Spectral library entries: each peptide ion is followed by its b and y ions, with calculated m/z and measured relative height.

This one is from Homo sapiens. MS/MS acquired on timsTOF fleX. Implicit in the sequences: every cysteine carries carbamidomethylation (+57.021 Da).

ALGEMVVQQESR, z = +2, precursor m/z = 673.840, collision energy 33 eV
(976.488; 100) = y8
(1105.531; 94) = y9
(601.301; 92) = b6
(1085.530; 87) = b10
(1162.552; 40) = y10
(746.379; 16) = y6

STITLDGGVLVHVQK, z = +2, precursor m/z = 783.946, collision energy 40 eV
(1051.589; 100) = y10
(936.562; 55) = y9
(1164.674; 4) = y11
(957.525; 2) = b10
(822.520; 2) = y7
(1056.594; 1) = b11
(879.541; 1) = y8
(688.351; 1) = b7
(844.441; 1) = b9
(1265.721; 1) = y12
(745.373; 1) = b8
(516.303; 1) = b5

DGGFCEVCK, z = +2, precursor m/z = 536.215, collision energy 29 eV
(956.396; 100) = y8
(899.375; 96) = y7
(537.176; 59) = b5
(695.285; 56) = y5
(925.318; 55) = b8
(842.354; 31) = y6

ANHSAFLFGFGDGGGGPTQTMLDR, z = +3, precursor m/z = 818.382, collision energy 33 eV
(961.477; 100) = y8
(913.431; 80) = y18++
(1092.526; 79) = b10
(856.888; 76) = y17++
(888.436; 74) = b8
(628.284; 60) = b6
(945.458; 54) = b9
(986.965; 54) = y19++
(1022.483; 51) = y20++
(1075.520; 43) = y10
(1018.499; 33) = y9
(845.884; 29) = b18++
(1132.542; 19) = y11
(1149.548; 14) = b11

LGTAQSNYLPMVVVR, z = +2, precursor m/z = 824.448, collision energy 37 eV
(948.479; 100) = b9
(1045.531; 63) = b10
(976.565; 54) = y8
(835.394; 43) = b8
(1090.608; 30) = y9
(1177.640; 29) = y10
(1305.698; 13) = y11

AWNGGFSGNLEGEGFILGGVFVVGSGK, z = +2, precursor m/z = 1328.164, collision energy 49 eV
(1019.588; 100) = y11
(1133.501; 100) = b11
(906.504; 87) = y10
(1004.458; 68) = b10
(891.374; 32) = b9
(1132.672; 21) = y12

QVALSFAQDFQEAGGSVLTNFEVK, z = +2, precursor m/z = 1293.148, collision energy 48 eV
(960.479; 100) = b9
(949.535; 84) = y8
(1036.567; 55) = y9
(845.452; 25) = b8
(850.467; 25) = y7

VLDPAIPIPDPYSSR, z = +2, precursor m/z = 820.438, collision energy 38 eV
(609.299; 100) = y5
(1031.516; 39) = y9
(496.277; 14) = b5
(934.463; 10) = y8
(1144.600; 9) = y10

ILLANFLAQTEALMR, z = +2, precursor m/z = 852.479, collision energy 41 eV
(919.467; 100) = y8
(1032.551; 57) = y9
(984.588; 8) = b9
(848.429; 8) = y7
(856.529; 6) = b8
(1179.619; 5) = y10
(1085.635; 2) = b10
(720.371; 2) = y6
(785.492; 1) = b7
(1285.715; 1) = b12

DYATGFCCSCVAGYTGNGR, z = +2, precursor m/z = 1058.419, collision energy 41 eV
(815.303; 100) = b7
(655.272; 77) = b6
(1054.474; 45) = y10
(894.443; 38) = y9
(1141.505; 38) = y11

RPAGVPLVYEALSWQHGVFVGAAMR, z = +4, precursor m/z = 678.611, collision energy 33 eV
(953.557; 100) = b9
(931.489; 92) = b17++
(961.473; 57) = y17++
(981.023; 42) = b18++
(907.482; 31) = y9
(1011.007; 29) = y18++
(1044.541; 21) = y10
(1172.599; 19) = y11
(879.941; 12) = y16++
(815.420; 10) = y15++

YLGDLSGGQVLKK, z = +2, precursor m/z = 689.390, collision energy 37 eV
(990.489; 100) = b10
(1101.626; 97) = y11
(1044.605; 87) = y10
(929.578; 35) = y9
(816.494; 20) = y8